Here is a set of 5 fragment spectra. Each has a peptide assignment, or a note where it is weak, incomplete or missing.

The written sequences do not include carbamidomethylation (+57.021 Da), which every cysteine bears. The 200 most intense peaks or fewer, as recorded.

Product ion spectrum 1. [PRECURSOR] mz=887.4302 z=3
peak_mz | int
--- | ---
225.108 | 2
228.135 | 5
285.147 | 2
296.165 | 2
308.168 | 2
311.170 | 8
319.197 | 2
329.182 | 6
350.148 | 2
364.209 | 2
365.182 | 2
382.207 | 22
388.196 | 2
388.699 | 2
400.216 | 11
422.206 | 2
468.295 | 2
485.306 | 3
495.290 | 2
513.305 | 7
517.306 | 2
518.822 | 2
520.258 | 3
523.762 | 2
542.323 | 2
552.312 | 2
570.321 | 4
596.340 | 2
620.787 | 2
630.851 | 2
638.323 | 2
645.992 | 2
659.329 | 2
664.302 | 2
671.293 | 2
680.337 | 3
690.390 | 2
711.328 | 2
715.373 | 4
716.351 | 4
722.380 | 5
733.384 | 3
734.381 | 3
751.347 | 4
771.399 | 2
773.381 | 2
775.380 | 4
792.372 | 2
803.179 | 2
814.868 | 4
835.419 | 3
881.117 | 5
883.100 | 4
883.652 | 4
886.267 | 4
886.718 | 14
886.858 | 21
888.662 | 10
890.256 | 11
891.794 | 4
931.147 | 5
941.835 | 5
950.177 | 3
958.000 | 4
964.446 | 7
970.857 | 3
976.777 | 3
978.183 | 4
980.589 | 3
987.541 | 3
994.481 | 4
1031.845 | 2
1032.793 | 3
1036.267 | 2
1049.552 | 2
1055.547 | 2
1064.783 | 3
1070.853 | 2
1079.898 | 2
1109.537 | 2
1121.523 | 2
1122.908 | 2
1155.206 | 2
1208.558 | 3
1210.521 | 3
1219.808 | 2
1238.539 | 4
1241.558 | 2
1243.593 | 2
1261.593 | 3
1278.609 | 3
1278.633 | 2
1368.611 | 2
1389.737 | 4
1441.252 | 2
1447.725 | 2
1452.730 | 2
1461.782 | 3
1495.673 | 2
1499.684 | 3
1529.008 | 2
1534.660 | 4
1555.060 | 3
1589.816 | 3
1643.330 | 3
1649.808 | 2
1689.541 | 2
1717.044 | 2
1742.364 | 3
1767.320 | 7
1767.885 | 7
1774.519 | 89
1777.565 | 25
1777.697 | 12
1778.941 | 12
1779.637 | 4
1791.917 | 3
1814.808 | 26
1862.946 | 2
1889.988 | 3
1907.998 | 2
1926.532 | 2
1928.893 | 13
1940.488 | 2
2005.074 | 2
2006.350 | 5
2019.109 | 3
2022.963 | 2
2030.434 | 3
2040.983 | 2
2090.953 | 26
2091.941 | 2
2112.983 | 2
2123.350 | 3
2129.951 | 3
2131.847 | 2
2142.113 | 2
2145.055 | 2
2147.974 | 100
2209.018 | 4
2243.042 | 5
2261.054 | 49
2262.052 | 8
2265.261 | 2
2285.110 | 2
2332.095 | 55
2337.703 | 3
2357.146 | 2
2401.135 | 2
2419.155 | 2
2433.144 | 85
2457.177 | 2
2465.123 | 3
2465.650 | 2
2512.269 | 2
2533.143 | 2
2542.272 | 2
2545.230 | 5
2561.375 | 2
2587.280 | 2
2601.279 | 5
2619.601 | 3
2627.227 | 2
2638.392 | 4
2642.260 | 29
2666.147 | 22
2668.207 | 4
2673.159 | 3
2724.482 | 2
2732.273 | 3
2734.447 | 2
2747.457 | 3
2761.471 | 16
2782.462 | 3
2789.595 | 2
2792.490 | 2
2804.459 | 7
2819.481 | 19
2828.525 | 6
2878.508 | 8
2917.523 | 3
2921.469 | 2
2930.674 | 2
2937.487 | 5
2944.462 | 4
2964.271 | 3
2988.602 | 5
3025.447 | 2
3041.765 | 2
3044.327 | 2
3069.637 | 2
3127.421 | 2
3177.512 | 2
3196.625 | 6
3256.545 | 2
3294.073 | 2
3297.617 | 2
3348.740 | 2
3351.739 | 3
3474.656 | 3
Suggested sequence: NLTAIGYIWEEHTIEDHFQTSR
Probability correct: 90%
Lower-ranked matches: none found
Peaks accounted for: 228.135 (b2) | 311.170 (b3-H2O) | 329.182 (b3) | 382.207 (b4-H2O) | 388.196 (y6²⁺) | 400.216 (b4) | 485.306 (a5) | 495.290 (b5-H2O) | 513.305 (b5) | 520.258 (internal-GYIW) | 552.312 (b6-H2O) | 570.321 (b6) | 638.323 (y5) | 715.373 (b7-H2O) | 733.384 (b7) | 775.380 (y6) | 814.868 (y13²⁺) | 964.446 (y15²⁺) | 1208.558 (y20-NH3²⁺) | 1243.593 (b21²⁺) | 1499.684 (y12) | 1814.808 (y14) | 2022.963 (b17) | 2090.953 (y16) | 2091.941 (y16 iso1) | 2129.951 (y17-H2O) | 2147.974 (y17) | 2243.042 (y18-H2O) | 2261.054 (y18) | 2262.052 (y18 iso1) | 2332.095 (y19) | 2433.144 (y20)

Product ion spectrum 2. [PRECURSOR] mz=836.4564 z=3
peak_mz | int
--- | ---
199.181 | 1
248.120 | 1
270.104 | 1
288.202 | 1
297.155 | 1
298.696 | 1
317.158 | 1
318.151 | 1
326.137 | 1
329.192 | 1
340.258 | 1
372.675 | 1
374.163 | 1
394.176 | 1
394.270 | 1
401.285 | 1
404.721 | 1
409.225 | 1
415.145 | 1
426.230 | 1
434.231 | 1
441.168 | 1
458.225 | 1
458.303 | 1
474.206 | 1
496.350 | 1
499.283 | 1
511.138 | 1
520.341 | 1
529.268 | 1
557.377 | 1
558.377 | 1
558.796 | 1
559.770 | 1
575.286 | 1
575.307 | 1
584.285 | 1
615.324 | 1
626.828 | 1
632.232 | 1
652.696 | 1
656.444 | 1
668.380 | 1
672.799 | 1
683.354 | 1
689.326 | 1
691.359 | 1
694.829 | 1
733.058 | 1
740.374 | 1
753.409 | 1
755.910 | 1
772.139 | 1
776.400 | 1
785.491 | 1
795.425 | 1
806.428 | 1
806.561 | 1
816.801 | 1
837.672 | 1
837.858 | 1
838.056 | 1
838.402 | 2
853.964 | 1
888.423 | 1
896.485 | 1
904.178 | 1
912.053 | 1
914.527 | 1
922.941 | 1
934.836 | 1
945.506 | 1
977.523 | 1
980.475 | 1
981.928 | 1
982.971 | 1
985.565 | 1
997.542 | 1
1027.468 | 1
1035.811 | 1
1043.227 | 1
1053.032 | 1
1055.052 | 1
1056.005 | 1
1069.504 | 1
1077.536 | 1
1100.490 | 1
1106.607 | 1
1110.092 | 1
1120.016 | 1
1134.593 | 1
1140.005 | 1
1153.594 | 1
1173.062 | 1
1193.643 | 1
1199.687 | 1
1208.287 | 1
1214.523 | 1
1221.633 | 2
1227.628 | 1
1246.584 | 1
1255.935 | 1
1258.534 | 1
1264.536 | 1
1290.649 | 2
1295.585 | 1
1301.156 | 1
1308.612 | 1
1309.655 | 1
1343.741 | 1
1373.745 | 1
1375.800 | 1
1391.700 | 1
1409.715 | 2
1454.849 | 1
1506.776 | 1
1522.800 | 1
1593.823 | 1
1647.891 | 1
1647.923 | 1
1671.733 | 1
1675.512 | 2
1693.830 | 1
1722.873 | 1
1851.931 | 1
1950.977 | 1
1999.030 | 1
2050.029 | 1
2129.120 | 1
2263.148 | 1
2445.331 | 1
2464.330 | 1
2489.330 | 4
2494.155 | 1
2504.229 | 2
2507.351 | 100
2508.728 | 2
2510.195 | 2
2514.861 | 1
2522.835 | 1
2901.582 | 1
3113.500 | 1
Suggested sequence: ARPQASLTATHSSTLAEEVVGLLR
Probability correct: 60%
Lower-ranked matches: none of these (confidence 40%)
Peaks accounted for: 288.202 (y2) | 401.285 (y3) | 404.721 (b8-NH3²⁺) | 458.303 (y4) | 557.377 (y5) | 558.796 (b11-H2O²⁺) | 656.444 (y6) | 755.910 (y14²⁺) | 785.491 (y7) | 806.428 (y15²⁺) | 896.485 (b9) | 914.527 (y8) | 985.565 (y9) | 997.542 (b10) | 1106.607 (a11) | 1134.593 (b11) | 1193.643 (a12) | 1199.687 (y11) | 1221.633 (b12) | 1290.649 (b13-H2O) | 1373.745 (y13) | 1391.700 (b14-H2O) | 1409.715 (b14) | 1522.800 (b15) | 1593.823 (b16) | 1722.873 (b17) | 1851.931 (b18) | 1950.977 (b19) | 2507.351 (precursor)

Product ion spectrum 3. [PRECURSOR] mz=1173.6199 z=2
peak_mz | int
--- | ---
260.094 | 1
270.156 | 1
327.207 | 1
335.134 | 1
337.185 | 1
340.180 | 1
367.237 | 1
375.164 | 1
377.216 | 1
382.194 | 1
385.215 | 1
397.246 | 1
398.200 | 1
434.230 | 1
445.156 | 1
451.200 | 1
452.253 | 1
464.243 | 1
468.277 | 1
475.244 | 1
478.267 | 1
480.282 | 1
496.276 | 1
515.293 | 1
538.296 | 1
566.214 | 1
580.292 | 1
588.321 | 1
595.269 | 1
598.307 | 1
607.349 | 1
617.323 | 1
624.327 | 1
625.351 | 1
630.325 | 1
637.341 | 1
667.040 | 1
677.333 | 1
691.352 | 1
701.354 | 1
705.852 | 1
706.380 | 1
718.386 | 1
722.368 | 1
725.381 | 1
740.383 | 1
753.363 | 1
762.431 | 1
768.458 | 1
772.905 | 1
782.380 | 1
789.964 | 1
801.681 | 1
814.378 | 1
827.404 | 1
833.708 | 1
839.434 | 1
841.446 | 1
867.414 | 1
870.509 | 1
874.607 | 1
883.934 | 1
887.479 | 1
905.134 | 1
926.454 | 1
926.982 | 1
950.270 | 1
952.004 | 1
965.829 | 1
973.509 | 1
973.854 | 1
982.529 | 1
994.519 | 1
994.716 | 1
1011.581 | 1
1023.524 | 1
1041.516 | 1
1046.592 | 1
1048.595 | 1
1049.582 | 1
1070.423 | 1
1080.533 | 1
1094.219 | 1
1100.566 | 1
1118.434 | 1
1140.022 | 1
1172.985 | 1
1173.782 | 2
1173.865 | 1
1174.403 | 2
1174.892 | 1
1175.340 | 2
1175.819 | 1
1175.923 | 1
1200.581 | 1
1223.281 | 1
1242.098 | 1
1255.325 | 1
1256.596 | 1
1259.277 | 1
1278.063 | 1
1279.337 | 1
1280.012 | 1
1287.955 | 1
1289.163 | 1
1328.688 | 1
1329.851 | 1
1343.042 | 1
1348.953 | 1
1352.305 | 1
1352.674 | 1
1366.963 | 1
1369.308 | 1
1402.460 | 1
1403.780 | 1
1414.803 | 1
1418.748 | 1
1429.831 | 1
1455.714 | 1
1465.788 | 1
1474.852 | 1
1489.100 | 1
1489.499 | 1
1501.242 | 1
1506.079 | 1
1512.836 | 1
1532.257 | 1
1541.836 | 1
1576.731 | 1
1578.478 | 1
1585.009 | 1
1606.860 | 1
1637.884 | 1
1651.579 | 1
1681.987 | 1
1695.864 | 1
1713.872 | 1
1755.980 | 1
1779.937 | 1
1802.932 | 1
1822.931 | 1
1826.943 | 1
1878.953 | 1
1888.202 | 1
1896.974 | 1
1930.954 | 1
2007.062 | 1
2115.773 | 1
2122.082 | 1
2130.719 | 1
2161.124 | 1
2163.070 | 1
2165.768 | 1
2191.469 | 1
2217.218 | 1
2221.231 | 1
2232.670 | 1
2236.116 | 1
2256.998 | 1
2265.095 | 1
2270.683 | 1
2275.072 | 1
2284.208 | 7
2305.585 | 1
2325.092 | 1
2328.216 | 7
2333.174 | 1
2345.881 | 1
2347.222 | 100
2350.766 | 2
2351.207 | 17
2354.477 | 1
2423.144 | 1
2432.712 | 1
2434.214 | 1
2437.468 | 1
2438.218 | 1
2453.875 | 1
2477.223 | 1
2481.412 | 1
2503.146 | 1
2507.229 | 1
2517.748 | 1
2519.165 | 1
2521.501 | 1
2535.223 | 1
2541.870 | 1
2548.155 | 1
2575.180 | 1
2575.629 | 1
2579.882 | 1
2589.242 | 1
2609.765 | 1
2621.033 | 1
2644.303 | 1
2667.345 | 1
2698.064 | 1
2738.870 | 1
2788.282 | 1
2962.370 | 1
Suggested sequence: EPLLATDWPFQPLIHLYHR
Probability correct: 60%
Lower-ranked matches: none of these (confidence 40%)
Peaks accounted for: 340.180 (b3) | 475.244 (y3) | 588.321 (y4) | 607.349 (b6-H2O) | 625.351 (b6) | 722.368 (b7-H2O) | 725.381 (y5) | 740.383 (b7) | 926.454 (b8) | 1023.524 (b9) | 1048.595 (y8) | 1403.780 (y11-NH3) | 1606.860 (y12) | 1822.931 (y14) | 2007.062 (y16) | 2217.218 (y18)

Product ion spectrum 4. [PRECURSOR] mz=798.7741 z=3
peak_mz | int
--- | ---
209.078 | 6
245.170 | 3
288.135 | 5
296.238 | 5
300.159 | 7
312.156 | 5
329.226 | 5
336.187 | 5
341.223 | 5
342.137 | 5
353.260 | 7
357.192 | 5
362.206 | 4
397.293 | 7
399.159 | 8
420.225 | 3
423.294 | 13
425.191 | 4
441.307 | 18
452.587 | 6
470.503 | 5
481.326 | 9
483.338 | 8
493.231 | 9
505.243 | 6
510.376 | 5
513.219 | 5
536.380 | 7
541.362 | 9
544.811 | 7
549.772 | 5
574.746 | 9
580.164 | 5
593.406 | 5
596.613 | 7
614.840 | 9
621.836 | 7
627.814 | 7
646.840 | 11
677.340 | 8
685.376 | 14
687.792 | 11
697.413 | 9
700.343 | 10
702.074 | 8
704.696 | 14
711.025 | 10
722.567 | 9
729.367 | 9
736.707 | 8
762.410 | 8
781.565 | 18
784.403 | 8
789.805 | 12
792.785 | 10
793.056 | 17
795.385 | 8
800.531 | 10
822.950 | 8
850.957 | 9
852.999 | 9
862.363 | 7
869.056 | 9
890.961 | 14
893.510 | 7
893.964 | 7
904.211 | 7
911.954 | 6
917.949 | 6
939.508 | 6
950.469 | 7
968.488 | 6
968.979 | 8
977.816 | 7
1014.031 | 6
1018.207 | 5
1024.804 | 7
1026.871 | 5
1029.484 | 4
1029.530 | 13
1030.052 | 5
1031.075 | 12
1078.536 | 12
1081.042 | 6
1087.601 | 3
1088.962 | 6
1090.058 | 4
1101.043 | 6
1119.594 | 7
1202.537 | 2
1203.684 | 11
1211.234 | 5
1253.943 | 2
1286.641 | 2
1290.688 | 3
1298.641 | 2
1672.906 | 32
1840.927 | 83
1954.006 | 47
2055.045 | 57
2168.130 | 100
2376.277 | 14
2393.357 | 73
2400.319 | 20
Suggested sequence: LLLTLGAFLDNHFPLPEASTPK
Probability correct: 90%
Lower-ranked matches: none found
Peaks accounted for: 423.294 (b4-H2O) | 441.307 (b4) | 536.380 (b5-H2O) | 593.406 (b6-H2O) | 729.367 (y7) | 792.785 (precursor-H2O³⁺) | 911.954 (y17-H2O²⁺) | 939.508 (y9) | 968.488 (y18-H2O²⁺) | 968.979 (y18-NH3²⁺) | 1840.927 (y17) | 1954.006 (y18) | 2055.045 (y19) | 2168.130 (y20)

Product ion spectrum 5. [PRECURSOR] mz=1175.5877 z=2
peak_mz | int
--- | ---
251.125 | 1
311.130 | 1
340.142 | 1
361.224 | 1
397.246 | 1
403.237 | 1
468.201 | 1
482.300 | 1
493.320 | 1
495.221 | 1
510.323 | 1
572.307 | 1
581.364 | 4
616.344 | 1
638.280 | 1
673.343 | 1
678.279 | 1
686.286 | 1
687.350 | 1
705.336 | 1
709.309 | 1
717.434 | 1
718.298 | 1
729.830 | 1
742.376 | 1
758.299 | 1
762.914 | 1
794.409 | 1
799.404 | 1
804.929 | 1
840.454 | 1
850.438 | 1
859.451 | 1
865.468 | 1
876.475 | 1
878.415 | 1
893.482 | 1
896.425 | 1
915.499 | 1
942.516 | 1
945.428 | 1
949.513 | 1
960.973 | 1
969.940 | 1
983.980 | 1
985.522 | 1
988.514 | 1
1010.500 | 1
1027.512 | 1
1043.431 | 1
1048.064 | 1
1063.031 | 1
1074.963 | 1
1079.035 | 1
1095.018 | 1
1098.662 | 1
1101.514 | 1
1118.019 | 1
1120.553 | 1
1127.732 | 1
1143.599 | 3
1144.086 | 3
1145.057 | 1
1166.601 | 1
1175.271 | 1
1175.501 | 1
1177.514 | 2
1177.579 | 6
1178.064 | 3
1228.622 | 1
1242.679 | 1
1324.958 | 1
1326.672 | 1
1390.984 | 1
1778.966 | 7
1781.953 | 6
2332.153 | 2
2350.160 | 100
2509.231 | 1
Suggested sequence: SPLVLAYDQAHFSALVSM(ox)EQK
Probability correct: 60%
Lower-ranked matches: none of these (confidence 40%)
Peaks accounted for: 397.246 (b4) | 510.323 (b5) | 581.364 (b6) | 638.280 (y5) | 673.343 (y12-H2O²⁺) | 742.376 (b14-NH3²⁺) | 850.438 (y7) | 859.451 (b8) | 1143.599 (precursor-CH4SO²⁺) | 1166.601 (precursor-H2O²⁺) | 1177.579 (b11-H2O) | 1781.953 (b17-H2O) | 2350.160 (precursor)

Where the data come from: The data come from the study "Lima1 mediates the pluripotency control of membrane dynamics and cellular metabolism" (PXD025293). The origin of the sample is Mus musculus. Proteins were proteolysed with trypsin. Spectrometer: timsTOF Pro. Peaks come from MaxQuant's processed lists, in which most multiply charged fragments are given as 1+.